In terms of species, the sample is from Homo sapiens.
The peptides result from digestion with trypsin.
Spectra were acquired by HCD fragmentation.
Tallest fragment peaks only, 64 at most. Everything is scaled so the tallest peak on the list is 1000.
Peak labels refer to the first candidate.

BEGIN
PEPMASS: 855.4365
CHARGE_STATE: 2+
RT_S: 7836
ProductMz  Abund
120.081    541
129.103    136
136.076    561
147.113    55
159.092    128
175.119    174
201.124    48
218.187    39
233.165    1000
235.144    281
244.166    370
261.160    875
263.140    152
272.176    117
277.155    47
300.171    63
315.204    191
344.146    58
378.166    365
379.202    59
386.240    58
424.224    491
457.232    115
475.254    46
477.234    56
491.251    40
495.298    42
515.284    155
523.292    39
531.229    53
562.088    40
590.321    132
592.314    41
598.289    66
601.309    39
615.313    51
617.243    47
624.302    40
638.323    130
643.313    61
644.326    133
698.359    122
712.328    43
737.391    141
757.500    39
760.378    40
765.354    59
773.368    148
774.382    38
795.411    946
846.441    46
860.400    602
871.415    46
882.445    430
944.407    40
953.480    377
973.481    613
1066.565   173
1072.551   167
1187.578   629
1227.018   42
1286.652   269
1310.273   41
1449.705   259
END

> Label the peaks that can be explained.
y_1+ (147.113) | y_2+ (244.166) | y_3+ (315.204) | y_4+ (386.240) | y_5+ (515.284) | y_6+ (644.326) | y_7+ (773.368) | y_8+ (860.400) | y_9+ (973.481) | y_10+ (1072.551) | y_11+ (1187.578) | y_12+ (1286.652) | y_13+ (1449.705) | b_2+ (261.160) | b_3+ (424.224) | b_4+ (523.292) | b_5+ (638.323) | b_6+ (737.391) | y_1-H2O+ (129.103) | a_2+ (233.165) | a_4+ (495.298) | prec-H2O++ (846.441) | int(IS) (201.124) | int(YV-CO) (235.144) | int(YV) (263.140) | int(IY) (277.155) | int(YVD) (378.166) | int(YVDV) (477.234) | int(IYVD) (491.251) | F immonium (120.081) | Y immonium (136.076)

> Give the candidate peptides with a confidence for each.
FIYVDVISEEEAAPK (99%)

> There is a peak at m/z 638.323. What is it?
The signal at m/z 638.323 corresponds to b_5+, namely the first 5 residues (FIYVD), charge 1+.

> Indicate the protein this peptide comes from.
SAM domain-containing protein SAMSN-1 (SAMSN1, Q9NSI8), residues 216 to 230.

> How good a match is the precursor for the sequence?
Error in ppm: +1.4 (calculated m/z 855.4353).